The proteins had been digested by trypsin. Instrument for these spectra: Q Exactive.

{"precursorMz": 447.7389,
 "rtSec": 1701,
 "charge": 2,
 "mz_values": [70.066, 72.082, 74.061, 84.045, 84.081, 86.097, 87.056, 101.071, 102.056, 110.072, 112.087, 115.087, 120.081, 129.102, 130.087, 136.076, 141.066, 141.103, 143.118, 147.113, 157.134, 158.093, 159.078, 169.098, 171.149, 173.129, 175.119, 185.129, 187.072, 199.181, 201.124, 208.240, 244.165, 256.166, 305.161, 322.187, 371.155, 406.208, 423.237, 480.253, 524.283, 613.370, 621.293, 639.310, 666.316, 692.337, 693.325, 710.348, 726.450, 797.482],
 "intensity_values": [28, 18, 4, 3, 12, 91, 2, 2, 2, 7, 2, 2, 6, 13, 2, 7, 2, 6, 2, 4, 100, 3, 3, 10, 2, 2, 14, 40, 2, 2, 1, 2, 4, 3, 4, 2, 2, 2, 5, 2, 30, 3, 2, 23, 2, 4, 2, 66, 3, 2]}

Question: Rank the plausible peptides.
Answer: ALADTTFR (prob. 99%)

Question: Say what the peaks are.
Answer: imm T at 74.06; imm L/I at 86.10; imm R-NH3 at 112.09; imm F at 120.08; a2 at 157.13; y1-NH3 at 158.09; int(AD-CO) at 159.08; y1 at 175.12; b2 at 185.13; int(AD) at 187.07; b3 at 256.17; y2-NH3 at 305.16; y2 at 322.19; y3-NH3 at 406.21; y3 at 423.24; y4 at 524.28; y5 at 639.31; y6-H2O at 692.34; y6-NH3 at 693.33; y6 at 710.35

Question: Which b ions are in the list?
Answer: b2 and b3.